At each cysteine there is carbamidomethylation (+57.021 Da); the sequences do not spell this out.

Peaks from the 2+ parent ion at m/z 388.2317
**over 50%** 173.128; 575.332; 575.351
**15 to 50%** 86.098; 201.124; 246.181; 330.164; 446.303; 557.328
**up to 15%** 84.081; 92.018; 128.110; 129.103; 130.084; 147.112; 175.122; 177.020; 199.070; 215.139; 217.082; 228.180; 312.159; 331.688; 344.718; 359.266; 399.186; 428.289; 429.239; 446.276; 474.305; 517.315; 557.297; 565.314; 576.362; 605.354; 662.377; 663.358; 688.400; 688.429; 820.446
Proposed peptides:
1) SLESIVK, 0.99
Chemical formula: C34H62N8O12
Monoisotopic mass: 774.4487 Da
Bond coverage: 6 of 6
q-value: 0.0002
From protein: Telomere-associated protein RIF1 (RIF1, Q5UIP0)
Position in protein: 533-539
Organism: Homo sapiens
Fragment matches: 147.112 y1 | 246.181 y2 | 359.266 y3 | 446.303 y4 | 575.332 y5 | 688.429 y6 | 344.718 y6++ | 201.124 b2 | 330.164 b3 | 129.103 y1-H2O | 130.084 y1-NH3 | 428.289 y4-H2O | 215.139 y4-NH3++ | 557.328 y5-H2O | 312.159 b3-H2O | 399.186 b4-H2O | 173.128 a2 | 199.070 int. ES-H2O | 217.082 int. ES | 84.081 imm K-NH3 | 86.098 imm L/I

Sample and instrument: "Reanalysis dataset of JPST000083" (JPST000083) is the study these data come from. Sample from Homo sapiens. Experimental condition: strain: 414C2 induced pluripotent stem cell line; material: cells. Protease used: trypsin. Instrument = TripleTOF 5600.